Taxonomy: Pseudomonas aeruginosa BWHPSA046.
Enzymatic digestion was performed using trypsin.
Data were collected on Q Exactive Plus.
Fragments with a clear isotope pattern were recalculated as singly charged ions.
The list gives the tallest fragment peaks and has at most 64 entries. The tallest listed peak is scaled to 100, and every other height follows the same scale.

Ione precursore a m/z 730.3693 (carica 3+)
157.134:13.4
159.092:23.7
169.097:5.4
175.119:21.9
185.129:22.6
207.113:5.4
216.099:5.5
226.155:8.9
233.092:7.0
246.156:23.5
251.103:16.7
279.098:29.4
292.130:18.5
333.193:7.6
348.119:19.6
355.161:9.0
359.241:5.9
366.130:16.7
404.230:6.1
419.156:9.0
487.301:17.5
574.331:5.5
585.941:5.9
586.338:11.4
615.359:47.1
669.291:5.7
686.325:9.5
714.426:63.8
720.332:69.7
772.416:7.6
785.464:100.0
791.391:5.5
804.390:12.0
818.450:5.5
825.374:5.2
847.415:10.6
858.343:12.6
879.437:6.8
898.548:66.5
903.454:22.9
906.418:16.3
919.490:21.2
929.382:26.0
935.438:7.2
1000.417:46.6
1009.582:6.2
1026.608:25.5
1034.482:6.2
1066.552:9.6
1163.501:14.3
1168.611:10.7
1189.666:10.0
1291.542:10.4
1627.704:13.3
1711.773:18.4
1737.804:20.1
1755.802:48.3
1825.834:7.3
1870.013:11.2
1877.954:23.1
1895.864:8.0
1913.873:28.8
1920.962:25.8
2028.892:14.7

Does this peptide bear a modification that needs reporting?
None.

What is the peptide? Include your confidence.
{"LAADAGDDEAAYQLAVQQLAR": "secure"}

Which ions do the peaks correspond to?
y1 175.119
y2 246.156
y3 359.241
y4 487.301
y5 615.359
y6 714.426
y7 785.464
y8 898.548
y9 1026.608
y10 1189.666
b2 185.129
b9 858.343
b10 929.382
b11 1000.417
b13 1291.542
y9-NH3 1009.582
a2 157.134
internal YQ 292.130

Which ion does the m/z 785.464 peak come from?
m/z 785.464 is labelled y7, which refers to the last 7 residues (AVQQLAR), charge 1+.

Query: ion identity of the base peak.
For m/z 785.464, the assignment is y7: the last 7 residues (AVQQLAR), charge 1+.